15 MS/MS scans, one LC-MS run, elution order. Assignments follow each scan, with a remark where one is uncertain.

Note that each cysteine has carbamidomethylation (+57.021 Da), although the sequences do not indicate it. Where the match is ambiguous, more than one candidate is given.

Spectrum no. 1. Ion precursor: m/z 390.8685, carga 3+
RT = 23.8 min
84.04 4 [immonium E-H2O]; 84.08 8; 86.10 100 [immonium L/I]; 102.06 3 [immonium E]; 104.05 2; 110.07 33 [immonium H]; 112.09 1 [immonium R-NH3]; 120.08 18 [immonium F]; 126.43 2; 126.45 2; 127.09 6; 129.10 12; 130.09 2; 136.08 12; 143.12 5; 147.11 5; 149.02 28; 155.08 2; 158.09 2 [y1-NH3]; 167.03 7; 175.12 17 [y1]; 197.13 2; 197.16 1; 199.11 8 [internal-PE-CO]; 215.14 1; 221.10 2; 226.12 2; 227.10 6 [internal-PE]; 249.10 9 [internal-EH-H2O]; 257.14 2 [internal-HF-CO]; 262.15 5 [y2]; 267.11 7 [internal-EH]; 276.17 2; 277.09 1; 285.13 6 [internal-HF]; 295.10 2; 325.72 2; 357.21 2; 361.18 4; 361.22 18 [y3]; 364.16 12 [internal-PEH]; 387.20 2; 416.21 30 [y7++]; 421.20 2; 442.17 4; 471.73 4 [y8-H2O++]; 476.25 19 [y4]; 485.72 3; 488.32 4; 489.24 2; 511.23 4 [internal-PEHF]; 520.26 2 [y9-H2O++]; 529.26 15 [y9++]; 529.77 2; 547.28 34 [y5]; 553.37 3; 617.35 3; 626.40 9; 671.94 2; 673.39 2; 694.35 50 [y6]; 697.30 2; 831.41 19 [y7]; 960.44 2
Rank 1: LPEHFADVSR [0.99]
Modified residues: none | Elemental formula: C52H79N15O16 | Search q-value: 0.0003 | Precursor neutral mass: 1169.584 Da

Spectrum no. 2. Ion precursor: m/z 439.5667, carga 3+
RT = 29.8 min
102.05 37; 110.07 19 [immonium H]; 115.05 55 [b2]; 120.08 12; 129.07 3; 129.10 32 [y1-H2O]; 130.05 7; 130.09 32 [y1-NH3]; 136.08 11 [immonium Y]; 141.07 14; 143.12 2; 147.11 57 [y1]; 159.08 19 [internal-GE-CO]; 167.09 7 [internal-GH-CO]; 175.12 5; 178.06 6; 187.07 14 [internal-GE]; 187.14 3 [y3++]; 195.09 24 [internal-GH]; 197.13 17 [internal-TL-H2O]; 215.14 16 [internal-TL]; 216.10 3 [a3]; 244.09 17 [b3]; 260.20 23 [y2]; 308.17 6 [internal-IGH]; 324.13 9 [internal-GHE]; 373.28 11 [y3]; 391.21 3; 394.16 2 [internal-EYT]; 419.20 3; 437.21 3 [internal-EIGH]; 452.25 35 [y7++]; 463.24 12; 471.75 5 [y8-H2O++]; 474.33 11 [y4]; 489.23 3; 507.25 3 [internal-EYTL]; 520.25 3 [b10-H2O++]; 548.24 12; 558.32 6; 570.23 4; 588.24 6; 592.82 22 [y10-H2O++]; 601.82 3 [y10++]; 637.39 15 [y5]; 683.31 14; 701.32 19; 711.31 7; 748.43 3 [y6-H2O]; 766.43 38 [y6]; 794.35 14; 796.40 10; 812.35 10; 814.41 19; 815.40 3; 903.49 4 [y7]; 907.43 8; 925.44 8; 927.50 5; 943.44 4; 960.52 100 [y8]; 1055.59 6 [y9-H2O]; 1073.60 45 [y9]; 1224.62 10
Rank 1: GGEIGHEYTLIK [0.99]
Modified residues: none | Elemental formula: C59H93N15O19 | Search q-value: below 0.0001 | Precursor neutral mass: 1315.678 Da

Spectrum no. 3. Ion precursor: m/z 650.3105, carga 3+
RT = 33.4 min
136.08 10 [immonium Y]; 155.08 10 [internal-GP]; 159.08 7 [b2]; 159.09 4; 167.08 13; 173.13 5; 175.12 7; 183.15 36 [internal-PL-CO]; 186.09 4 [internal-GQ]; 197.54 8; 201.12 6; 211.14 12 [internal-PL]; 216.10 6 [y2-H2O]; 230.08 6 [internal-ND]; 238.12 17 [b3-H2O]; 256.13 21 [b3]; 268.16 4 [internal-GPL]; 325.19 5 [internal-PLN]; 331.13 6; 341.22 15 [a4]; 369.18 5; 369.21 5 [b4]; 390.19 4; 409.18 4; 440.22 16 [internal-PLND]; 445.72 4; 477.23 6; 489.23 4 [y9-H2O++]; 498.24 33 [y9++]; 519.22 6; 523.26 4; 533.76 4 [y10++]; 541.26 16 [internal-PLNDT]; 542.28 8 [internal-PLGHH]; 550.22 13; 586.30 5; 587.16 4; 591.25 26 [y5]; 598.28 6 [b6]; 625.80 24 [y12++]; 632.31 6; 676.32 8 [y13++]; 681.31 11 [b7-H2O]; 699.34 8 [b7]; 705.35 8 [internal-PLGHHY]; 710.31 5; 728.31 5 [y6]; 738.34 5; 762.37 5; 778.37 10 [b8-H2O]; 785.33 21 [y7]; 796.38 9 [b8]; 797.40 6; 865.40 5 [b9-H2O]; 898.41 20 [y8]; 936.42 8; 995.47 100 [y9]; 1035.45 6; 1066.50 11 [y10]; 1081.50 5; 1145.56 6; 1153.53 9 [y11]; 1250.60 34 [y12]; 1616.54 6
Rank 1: TGPLNDTPSAPLGHHYGQS [0.99]
Modified residues: none | Elemental formula: C84H125N25O29 | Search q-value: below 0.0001 | Precursor neutral mass: 1947.910 Da

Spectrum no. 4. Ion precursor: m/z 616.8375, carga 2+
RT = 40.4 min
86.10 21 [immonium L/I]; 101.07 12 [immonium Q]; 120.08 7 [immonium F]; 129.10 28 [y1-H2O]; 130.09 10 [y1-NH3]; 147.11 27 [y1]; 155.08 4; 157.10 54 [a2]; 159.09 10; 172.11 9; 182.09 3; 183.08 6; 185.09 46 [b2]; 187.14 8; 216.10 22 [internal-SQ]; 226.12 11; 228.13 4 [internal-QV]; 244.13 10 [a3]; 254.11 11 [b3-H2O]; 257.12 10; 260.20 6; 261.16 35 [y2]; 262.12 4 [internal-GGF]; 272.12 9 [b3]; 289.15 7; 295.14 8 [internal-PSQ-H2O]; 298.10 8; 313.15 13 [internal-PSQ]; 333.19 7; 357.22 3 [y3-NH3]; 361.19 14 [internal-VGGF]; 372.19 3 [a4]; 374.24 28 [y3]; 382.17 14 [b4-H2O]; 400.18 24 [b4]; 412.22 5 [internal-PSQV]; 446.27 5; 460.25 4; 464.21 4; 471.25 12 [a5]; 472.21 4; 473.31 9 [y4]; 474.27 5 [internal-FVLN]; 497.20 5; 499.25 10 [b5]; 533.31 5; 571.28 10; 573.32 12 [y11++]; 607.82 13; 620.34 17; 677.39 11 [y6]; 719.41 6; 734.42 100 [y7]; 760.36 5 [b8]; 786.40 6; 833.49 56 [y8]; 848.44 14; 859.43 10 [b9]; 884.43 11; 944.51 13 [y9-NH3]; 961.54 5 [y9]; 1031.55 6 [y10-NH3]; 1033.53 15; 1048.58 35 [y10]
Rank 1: SPSQVGGFVLNK [0.99]
Modified residues: none | Elemental formula: C55H89N15O17 | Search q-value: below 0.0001 | Precursor neutral mass: 1231.660 Da

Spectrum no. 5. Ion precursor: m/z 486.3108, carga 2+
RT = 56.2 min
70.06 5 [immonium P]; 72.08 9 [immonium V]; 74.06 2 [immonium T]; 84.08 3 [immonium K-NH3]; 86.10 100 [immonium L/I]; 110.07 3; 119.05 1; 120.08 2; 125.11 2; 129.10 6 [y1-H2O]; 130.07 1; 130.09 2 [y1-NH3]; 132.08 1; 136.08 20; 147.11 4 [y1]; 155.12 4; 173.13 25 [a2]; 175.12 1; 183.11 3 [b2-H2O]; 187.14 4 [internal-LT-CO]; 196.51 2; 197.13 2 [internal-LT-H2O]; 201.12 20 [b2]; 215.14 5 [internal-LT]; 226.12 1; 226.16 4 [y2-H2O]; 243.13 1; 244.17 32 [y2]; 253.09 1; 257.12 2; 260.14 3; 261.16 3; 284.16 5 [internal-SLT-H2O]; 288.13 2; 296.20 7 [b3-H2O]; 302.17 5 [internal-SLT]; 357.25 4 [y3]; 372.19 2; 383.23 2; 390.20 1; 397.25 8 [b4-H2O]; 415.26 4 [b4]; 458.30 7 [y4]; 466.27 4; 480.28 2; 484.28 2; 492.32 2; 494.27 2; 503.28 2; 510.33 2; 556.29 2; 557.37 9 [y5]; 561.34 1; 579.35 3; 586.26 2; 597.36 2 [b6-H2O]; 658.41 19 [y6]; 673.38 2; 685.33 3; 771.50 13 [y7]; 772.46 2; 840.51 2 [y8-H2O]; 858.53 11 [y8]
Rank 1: LSLTVTLPK [0.99]
Modified residues: none | Elemental formula: C45H82N10O13 | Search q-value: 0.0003 | Precursor neutral mass: 970.607 Da

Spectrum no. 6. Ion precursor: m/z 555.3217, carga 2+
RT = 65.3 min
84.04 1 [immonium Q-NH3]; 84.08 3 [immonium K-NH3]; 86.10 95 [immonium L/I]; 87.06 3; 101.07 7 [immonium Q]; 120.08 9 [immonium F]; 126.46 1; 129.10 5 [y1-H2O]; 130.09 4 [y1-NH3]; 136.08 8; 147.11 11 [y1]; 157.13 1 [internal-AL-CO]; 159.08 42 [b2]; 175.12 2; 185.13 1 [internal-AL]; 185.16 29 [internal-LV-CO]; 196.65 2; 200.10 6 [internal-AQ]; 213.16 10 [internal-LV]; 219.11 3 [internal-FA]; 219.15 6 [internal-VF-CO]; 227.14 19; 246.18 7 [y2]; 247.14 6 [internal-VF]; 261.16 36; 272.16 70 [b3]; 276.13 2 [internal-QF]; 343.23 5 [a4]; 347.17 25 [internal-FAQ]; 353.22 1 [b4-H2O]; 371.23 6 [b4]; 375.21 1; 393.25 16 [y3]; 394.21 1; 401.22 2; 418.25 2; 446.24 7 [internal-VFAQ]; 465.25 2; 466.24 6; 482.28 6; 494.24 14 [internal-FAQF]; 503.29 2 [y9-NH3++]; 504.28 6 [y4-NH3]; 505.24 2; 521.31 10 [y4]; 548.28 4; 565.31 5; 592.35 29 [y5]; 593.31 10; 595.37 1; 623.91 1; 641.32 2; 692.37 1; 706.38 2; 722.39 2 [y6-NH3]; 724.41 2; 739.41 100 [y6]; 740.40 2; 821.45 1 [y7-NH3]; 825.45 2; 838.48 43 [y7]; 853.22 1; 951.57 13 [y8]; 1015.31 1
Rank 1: SALVFAQFVK [0.99]
Modified residues: none | Elemental formula: C54H84N12O13 | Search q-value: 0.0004 | Precursor neutral mass: 1108.629 Da

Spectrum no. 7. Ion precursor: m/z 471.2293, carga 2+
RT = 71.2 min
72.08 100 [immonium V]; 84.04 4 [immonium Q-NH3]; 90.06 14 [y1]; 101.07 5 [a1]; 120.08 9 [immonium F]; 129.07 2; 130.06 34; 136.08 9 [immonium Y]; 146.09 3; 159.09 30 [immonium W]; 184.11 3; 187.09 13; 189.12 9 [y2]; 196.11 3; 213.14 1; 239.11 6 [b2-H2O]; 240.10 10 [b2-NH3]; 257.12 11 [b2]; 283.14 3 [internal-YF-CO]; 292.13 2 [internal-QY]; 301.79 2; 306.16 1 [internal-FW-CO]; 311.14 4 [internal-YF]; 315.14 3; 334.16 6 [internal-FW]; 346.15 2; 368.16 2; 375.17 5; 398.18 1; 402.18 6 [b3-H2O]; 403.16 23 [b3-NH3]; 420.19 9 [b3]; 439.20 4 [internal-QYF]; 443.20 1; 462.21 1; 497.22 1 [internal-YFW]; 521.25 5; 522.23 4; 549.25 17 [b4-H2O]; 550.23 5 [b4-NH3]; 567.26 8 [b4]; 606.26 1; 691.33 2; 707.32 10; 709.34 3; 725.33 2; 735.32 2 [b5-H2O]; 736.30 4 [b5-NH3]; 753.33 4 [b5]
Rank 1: QQYFWVA [0.98]
Modified residues: none | Elemental formula: C47H60N10O11 | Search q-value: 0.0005 | Precursor neutral mass: 940.444 Da

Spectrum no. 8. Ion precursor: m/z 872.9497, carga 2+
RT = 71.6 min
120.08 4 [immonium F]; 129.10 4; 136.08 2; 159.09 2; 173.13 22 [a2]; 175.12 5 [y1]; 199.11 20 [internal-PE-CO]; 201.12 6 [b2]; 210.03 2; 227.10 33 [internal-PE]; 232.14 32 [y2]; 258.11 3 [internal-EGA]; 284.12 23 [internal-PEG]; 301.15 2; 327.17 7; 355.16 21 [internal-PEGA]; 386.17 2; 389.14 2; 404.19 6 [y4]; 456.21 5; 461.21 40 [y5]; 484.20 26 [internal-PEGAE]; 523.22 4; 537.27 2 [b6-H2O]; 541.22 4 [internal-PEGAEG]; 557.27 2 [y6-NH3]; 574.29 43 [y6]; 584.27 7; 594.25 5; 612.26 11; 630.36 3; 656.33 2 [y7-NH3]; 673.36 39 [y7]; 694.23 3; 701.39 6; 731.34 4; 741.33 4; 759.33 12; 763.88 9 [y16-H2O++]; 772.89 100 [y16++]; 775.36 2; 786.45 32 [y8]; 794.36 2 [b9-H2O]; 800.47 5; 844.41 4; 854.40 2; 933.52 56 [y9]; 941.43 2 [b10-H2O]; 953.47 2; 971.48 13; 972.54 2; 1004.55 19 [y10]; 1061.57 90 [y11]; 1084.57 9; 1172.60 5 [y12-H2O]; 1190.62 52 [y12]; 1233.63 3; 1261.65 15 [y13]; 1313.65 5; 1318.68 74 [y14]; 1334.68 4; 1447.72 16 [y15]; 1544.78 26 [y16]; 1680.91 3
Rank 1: SIPEGAEGAFLVIGGDGR [0.99]
Modified residues: none | Elemental formula: C76H121N21O26 | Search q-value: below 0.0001 | Precursor neutral mass: 1743.885 Da

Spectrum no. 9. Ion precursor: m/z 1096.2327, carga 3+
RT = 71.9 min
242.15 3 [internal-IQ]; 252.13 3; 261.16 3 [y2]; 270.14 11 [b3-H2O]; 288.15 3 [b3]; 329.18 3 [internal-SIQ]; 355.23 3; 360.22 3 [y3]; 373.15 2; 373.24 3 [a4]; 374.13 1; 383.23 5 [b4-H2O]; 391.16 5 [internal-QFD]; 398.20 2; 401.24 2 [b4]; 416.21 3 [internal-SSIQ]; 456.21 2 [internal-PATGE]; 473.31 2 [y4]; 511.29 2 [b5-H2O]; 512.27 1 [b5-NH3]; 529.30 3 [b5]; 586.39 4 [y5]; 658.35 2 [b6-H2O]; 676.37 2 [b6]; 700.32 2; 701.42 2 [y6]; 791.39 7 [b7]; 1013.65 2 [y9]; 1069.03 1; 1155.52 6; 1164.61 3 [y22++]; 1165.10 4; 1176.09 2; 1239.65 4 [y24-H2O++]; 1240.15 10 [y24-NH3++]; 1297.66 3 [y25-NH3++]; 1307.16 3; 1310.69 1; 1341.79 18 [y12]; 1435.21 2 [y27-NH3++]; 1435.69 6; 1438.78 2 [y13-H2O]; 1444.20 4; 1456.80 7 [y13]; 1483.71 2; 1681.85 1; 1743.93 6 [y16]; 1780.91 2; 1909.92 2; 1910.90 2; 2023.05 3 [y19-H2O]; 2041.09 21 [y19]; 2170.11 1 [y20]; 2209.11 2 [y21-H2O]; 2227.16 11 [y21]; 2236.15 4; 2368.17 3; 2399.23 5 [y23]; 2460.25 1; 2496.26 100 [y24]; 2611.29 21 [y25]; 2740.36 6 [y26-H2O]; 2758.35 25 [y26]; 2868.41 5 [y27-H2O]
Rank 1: LSSIQFDPATGEPTVSAEN[+0.9840]GRDALKDIIVNK [0.99]
Modified residues: deamidation on N19 | Elemental formula: C142H232N38O51 | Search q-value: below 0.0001 | Precursor neutral mass: 3285.676 Da

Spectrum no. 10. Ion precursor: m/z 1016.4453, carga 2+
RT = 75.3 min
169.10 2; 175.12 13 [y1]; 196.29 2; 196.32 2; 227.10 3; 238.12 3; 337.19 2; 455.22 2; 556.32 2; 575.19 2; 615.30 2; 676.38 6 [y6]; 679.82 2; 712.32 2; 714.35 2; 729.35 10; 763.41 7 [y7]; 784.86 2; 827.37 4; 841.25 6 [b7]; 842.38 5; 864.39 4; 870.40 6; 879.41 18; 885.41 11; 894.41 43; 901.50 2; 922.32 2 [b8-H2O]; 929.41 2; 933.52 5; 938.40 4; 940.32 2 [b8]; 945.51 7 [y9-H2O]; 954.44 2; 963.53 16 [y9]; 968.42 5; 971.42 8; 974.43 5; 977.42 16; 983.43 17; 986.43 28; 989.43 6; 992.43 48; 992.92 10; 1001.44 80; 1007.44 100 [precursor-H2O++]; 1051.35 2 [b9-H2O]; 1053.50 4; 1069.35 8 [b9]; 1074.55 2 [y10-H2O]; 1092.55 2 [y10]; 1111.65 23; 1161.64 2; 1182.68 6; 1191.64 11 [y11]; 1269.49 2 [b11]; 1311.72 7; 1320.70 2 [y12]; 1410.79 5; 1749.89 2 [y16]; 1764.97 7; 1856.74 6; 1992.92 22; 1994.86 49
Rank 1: S[+79.9663]DSNEVEVESISPYGLAR [0.55] or other [0.45]
Precursor neutral mass: 2030.876 Da

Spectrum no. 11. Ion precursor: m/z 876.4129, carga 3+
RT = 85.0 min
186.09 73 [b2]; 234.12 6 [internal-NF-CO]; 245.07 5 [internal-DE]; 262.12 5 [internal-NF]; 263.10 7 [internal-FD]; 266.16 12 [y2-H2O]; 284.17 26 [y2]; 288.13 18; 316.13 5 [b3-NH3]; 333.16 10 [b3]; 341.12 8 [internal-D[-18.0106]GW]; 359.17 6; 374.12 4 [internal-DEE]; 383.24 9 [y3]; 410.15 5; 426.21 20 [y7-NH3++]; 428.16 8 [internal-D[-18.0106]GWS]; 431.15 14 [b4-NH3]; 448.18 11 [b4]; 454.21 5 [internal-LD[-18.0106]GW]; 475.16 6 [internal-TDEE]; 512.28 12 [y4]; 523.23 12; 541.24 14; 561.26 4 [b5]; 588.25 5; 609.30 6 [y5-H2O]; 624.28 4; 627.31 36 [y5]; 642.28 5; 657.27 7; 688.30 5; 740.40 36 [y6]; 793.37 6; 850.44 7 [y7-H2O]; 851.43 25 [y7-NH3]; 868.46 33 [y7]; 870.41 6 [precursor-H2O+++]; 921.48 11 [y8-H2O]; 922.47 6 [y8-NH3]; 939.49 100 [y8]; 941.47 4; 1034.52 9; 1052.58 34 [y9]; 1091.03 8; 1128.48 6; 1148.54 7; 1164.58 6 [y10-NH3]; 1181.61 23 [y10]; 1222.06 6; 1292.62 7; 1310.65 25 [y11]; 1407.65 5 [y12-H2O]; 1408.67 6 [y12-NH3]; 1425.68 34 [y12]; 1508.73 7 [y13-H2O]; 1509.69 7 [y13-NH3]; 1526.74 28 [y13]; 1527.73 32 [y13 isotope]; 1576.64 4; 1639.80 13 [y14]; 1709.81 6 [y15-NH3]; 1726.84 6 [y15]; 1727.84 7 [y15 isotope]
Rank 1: ANFDLD[-18.0106]GWSLTDEEIAQIDEVHK [0.80] or other [0.20]
Precursor neutral mass: 2626.217 Da

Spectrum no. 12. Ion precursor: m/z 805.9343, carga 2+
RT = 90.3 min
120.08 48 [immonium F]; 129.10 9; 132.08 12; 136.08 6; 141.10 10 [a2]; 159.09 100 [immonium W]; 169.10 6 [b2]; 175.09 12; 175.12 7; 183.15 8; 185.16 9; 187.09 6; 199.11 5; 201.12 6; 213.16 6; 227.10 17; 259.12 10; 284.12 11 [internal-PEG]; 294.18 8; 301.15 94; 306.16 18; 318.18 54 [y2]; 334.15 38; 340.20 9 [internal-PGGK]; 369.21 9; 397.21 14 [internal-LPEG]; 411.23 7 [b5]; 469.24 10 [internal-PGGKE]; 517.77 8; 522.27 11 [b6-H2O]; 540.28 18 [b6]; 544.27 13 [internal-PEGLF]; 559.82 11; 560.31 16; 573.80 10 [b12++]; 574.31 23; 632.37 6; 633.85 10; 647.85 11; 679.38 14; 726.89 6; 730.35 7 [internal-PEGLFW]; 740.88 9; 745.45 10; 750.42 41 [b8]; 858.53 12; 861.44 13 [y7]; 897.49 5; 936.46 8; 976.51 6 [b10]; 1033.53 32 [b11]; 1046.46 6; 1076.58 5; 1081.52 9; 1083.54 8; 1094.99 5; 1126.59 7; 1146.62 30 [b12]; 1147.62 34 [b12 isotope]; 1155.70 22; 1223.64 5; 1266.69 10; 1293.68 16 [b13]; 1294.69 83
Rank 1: APGGKEPLPEGLFWL [0.99]
Modified residues: none | Elemental formula: C78H115N17O20 | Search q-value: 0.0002 | Precursor neutral mass: 1609.854 Da

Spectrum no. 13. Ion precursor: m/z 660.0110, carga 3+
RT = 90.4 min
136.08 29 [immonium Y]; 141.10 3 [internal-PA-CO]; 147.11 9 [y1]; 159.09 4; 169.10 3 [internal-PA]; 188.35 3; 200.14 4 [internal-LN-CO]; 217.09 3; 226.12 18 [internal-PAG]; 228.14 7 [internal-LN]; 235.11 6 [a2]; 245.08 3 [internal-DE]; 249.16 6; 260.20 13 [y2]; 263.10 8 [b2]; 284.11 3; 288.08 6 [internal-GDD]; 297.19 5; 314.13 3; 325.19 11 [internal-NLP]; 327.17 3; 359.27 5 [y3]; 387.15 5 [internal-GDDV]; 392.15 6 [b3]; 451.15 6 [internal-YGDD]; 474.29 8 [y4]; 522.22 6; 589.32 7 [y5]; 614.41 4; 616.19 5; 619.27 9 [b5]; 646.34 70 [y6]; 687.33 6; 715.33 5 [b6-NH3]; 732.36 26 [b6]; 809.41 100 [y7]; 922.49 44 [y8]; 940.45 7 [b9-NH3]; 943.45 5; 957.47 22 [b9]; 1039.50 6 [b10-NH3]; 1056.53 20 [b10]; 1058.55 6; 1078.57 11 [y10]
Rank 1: FDELNLPAGVLYGDDVLK [0.99]
Modified residues: none | Elemental formula: C91H140N20O29 | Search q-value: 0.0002 | Precursor neutral mass: 1977.011 Da

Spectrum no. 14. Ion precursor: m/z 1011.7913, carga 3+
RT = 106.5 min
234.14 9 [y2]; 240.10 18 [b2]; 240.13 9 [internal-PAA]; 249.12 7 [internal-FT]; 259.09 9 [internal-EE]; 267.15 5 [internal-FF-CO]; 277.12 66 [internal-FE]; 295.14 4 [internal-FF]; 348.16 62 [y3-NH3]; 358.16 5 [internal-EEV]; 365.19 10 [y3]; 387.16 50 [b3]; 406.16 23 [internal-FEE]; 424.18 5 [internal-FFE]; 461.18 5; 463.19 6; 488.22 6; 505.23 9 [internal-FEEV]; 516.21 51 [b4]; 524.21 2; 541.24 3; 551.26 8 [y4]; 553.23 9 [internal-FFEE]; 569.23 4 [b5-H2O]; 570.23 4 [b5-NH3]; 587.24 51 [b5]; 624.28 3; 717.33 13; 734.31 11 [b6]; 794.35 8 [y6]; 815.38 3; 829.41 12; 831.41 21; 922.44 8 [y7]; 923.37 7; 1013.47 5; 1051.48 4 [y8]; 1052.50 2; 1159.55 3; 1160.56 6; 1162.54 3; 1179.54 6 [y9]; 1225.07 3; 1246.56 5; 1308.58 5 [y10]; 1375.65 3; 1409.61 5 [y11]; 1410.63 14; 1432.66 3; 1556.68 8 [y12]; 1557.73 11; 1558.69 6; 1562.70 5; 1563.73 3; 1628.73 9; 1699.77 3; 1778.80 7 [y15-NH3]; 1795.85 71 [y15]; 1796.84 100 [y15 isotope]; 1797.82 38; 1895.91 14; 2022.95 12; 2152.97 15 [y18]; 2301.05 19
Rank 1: [-18.0106]-EQFEAFFEEVPAAFTEQEKNEWMSK [0.75] or other [0.25]
Precursor neutral mass: 3032.352 Da

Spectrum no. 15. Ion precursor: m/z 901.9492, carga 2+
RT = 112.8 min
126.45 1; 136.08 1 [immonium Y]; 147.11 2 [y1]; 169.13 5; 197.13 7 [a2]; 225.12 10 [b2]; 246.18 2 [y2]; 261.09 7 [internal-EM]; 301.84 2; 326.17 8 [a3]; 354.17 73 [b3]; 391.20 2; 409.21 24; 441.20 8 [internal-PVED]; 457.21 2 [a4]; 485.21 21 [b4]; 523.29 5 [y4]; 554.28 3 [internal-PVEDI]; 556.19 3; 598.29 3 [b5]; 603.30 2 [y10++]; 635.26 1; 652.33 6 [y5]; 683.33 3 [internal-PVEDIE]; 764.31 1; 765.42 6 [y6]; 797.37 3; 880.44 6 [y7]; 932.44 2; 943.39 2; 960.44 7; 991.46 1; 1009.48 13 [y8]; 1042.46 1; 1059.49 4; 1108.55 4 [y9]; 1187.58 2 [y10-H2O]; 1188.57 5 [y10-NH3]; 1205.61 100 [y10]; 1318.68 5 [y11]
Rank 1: [-18.0106]-ELEMLPVEDIENYVK [0.75] or other [0.25]
Precursor neutral mass: 1801.884 Da

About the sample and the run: The sample material stems from Sordaria macrospora. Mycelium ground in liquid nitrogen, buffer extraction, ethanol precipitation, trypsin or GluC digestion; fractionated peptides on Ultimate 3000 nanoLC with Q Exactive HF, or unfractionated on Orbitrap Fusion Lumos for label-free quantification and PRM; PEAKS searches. Sample conditions: strain: R19027 (wild type); genotype: wild type; genome: PRJNA391581; material: mycelium; time: 7 days; medium: BMM liquid medium; method: trypsin digestion, pH 8. The proteins underwent trypsin digestion.